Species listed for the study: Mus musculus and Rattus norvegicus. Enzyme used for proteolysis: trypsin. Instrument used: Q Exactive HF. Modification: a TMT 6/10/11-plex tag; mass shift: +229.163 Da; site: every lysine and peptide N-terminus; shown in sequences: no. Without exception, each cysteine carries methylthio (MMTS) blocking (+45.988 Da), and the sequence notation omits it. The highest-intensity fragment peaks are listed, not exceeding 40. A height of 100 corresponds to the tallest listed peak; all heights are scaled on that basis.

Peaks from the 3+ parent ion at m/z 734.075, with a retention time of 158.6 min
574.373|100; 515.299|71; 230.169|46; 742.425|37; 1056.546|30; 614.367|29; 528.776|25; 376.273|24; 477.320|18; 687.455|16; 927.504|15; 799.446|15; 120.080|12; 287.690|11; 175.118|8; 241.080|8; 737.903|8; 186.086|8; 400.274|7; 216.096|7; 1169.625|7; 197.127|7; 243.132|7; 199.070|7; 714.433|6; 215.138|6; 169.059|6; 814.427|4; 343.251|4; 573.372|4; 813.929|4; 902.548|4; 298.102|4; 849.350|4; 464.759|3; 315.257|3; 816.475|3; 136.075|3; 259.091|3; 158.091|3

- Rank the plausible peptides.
  IGDVQGQELESQLPTK
Conf.: high, 99%

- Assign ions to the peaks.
  574.373 is y3; 515.299 is b3; 230.169 is intact tag; 742.425 is b5; 1056.546 is b8; 614.367 is b4; 376.273 is y1; 477.320 is y2; 687.455 is y4; 927.504 is b7; 799.446 is b6; 287.690 is y3++; 186.086 is internal QG; 400.274 is b2; 216.096 is internal SQ; 1169.625 is b9; 243.132 is internal EL; 714.433 is a5; 215.138 is internal EL-CO; 343.251 is b1; 902.548 is y6; 315.257 is a1; 158.091 is internal QG-CO

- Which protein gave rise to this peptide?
  Deubiquitinating protein VCPIP1 (Vcpip1, Q8CF97, Rattus norvegicus), residues 675 to 690.